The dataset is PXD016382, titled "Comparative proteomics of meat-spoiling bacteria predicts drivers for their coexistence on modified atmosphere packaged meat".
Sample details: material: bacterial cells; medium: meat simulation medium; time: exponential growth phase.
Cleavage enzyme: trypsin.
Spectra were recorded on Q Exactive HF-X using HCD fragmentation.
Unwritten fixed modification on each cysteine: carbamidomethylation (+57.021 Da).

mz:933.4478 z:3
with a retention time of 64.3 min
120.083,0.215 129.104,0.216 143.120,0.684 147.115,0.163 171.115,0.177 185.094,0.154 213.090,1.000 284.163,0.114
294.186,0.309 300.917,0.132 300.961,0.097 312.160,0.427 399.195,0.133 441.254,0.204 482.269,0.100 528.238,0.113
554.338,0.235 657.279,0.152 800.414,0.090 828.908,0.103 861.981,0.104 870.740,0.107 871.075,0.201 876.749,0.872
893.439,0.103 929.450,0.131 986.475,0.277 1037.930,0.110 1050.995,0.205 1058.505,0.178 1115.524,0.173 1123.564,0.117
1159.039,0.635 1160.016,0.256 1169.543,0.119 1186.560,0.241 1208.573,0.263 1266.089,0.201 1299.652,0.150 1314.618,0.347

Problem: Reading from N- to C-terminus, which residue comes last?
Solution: Lysine, i.e. K.

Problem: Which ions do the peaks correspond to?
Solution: 120.083: imm(F) | 129.104: y1-H2O | 143.120: a2 | 147.115: y1 | 171.115: b2 | 185.094: int. PD-CO | 213.090: int. PD | 294.186: y2 | 312.160: int. PDV | 399.195: int. PDVS | 441.254: y3 | 482.269: b5 | 528.238: int. PDVSE | 554.338: y4 | 657.279: int. PDVSEE | 800.414: y6 | 828.908: y13^2 | 876.749: y21^3 | 893.439: y14^2 | 929.450: y7 | 986.475: y15^2 | 1050.995: y16^2 | 1058.505: y8 | 1115.524: y17^2 | 1159.039: y18^2 | 1169.543: y9-NH3 | 1186.560: y9 | 1208.573: y19^2 | 1266.089: y20^2 | 1299.652: y10 | 1314.618: y21^2

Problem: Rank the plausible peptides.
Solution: GLPDVSEEWENDKIQEEMDLFFK
Estimated confidence: 99%
Runners-up: none